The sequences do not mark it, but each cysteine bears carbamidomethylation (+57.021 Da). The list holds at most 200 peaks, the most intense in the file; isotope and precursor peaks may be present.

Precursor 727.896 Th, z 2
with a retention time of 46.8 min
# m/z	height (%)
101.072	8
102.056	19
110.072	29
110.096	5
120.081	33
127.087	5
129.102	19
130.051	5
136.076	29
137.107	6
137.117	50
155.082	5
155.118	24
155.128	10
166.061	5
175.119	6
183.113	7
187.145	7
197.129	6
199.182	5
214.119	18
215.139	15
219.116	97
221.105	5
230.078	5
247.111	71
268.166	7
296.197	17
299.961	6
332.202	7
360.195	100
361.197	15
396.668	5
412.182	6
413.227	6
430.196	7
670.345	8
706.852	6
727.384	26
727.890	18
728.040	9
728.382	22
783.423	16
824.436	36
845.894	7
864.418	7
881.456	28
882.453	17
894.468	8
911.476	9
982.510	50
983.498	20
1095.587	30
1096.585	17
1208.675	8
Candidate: M(+15.99)VIITGPPEAQFK(+8.01), 0.99
Modifications: oxidation on M1 and a heavy SILAC label on K13 | Molecular formula: C60[13C]6H107N13[15N]2O19S | Explained intensity: 68% | Cleavages seen: 6 of 12 | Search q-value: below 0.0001 | Observed mass: 1453.777 Da
Ions assigned:
101.072 imm. Q
102.056 imm. E
120.081 imm. F
127.087 internal GP-CO
137.117 y1-H2O
155.082 internal GP
155.128 y1
183.113 b2-CH4SO
187.145 internal IT-CO
197.129 internal IT-H2O
215.139 internal IT
219.116 a2
247.111 b2
296.197 b3-CH4SO
332.202 a3
360.195 b3
361.197 b3 isotope
413.227 y3-NH3
727.890 precursor^2
824.436 y7
864.418 y8-NH3
881.456 y8
882.453 y8 isotope
982.510 y9
1095.587 y10
1096.585 y10 isotope
1208.675 y11

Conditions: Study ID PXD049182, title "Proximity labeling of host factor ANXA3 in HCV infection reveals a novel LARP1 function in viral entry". The sample: organism: Homo sapiens; hepatitis C virus; strain: Huh7.5; material: cell lysate streptavidin pull-down; extract: biotinylated proteins, streptavidin enrichment, in-gel trypsin digest. Peptides were generated by digestion with trypsin. The peptide ions were fragmented by HCD; the mass spectrometer was Q Exactive.